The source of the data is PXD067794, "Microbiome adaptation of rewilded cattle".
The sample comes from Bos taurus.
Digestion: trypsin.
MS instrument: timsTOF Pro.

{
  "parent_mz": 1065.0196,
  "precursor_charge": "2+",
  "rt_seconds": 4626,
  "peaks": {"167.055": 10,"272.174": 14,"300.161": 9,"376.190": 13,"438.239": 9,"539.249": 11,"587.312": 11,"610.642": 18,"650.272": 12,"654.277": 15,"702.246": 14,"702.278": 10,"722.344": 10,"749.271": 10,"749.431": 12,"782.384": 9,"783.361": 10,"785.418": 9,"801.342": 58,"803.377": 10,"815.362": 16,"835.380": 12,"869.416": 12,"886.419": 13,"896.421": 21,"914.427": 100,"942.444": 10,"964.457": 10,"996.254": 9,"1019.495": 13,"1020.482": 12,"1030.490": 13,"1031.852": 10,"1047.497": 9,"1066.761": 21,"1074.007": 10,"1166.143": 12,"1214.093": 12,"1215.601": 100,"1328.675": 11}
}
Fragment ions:
y2 +PR 272.174
y5 +DSL 587.312
y9 1019.495
y11 +PV 1215.601
y12 +L 1328.675
b3 +VFE 376.190
b4 +Y 539.249
b5 +D 654.277
b6 +F 801.342
b7 +L 914.427
b7-H2O 896.421
Likeliest peptide: VFEYDFLPVGDM(+15.99)LDSLPR
P(correct): 90%
Theoretical neutral mass: 2128.0187 Da
Mass error: +2.8 ppm
Share of listed intensity explained: 52%
Bond coverage: 8 of 17
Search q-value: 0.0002
Source protein: Acyl-coenzyme A oxidase (ACOX3, A0AAA9SE78)
Protein positions: 85-102
Organism: Bos taurus
Neutral mass: 2128.025 Da